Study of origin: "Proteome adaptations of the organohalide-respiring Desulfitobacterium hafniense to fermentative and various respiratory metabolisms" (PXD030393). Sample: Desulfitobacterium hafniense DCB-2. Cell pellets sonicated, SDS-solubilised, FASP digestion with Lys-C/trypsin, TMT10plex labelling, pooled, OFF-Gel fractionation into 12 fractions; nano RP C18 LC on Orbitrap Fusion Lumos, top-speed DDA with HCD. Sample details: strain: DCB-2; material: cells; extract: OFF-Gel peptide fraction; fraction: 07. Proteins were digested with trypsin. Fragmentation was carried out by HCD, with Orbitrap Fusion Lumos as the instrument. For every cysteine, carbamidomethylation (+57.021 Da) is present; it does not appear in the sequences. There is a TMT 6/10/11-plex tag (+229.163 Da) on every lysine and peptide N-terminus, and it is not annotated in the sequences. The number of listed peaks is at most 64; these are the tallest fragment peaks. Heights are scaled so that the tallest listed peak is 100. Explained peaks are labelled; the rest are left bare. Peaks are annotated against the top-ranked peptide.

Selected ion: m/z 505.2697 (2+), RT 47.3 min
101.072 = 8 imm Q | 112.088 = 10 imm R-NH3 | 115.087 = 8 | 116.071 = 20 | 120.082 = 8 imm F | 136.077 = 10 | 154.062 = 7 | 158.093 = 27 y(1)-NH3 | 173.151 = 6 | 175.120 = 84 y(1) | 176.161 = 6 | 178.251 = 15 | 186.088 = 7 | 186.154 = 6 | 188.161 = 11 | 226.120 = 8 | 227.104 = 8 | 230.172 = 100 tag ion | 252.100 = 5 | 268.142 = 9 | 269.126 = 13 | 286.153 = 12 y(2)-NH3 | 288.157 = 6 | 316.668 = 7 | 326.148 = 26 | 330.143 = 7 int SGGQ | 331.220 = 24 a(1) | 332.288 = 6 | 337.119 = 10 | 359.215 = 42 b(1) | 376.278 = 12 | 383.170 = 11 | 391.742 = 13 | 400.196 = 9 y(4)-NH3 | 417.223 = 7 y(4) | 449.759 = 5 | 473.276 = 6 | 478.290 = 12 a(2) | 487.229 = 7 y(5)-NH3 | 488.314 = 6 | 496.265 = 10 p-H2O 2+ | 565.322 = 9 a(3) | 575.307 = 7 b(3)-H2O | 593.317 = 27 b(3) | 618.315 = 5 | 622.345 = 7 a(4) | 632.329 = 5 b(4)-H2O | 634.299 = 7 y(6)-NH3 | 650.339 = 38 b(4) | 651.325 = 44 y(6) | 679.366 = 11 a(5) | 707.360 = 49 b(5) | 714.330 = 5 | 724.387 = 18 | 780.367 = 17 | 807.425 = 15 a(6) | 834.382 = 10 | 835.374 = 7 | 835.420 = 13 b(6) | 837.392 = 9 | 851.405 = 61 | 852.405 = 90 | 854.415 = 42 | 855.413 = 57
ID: EFSGGQR
Confidence: 0.95
PTMs: only the fixed ones | Calculated monoisotopic mass: 1008.5191 Da | Mass error: +5.6 ppm | Share of listed intensity explained: 51% | Backbone bonds with an ion: 5 of 6 | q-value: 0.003 | Peptide ends: one end was not made by the enzyme | Residues whose order the peaks leave open: F2-S3